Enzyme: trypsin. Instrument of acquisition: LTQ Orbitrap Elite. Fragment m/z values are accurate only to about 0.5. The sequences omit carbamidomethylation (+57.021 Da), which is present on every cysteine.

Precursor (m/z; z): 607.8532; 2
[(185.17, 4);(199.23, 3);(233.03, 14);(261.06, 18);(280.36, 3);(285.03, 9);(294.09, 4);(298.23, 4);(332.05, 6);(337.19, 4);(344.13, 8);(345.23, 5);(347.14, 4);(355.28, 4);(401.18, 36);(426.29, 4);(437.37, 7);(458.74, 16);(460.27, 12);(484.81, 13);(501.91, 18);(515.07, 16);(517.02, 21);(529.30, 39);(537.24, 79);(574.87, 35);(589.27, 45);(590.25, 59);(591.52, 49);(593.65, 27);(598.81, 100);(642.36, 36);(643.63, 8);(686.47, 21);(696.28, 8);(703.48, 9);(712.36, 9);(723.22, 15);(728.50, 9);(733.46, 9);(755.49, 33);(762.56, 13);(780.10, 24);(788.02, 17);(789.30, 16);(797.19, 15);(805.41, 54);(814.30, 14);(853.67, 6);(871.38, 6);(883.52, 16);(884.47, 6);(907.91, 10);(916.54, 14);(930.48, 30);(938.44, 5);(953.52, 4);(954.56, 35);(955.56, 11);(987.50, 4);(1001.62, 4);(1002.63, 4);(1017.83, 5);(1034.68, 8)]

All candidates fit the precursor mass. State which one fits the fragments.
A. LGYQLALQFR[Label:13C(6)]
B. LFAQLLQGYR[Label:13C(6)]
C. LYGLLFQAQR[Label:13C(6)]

B; LFAQLLQGYR[Label:13C(6)]. b and y ion matches: 2 for A, 14 for B and 2 for C.

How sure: 0.99
Peak identities:
| m/z | ion |
|---|---|
| 233.03 | a2 |
| 261.06 | b2 |
| 344.13 | y2 |
| 401.18 | y3 |
| 460.27 | b4 |
| 529.30 | y4 |
| 598.81 | parent-H2O++ |
| 642.36 | y5 |
| 686.47 | b6 |
| 755.49 | y6 |
| 871.38 | b8 |
| 883.52 | y7 |
| 884.47 | y7 13C |
| 954.56 | y8 |
| 955.56 | y8 13C |
| 1034.68 | b9 |